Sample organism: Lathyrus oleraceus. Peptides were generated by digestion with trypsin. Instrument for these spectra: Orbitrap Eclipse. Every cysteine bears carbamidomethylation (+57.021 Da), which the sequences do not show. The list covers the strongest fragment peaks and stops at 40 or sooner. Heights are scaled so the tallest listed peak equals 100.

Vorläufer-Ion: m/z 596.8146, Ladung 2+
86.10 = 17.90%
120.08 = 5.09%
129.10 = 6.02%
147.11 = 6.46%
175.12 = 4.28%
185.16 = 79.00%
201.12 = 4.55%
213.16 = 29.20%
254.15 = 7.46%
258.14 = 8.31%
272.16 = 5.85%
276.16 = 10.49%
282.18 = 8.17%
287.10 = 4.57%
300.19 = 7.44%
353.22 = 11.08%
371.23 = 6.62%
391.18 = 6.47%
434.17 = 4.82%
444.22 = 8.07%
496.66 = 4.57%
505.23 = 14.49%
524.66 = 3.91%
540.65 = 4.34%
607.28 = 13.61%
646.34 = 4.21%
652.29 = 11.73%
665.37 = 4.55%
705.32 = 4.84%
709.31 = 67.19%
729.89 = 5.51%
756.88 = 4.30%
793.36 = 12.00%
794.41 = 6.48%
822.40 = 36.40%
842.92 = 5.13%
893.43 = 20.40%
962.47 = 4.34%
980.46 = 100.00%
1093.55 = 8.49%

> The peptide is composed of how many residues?
11 residues in total.

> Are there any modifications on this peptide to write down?
None to report.

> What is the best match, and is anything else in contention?
VLSALGFNDEK
Reliability: 0.99

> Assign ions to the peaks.
86.10	imm L/I
120.08	imm F
129.10	y1-H2O+
147.11	y1+
185.16	a2+
201.12	internal LS
213.16	b2+
254.15	internal LSA-H2O
258.14	y2-H2O+
272.16	internal LSA
276.16	y2+
282.18	b3-H2O+
300.19	b3+
353.22	b4-H2O+
371.23	b4+
391.18	y3+
434.17	internal GFND
505.23	y4+
652.29	y5+
709.31	y6+
822.40	y7+
893.43	y8+
962.47	y9-H2O+
980.46	y9+
1093.55	y10+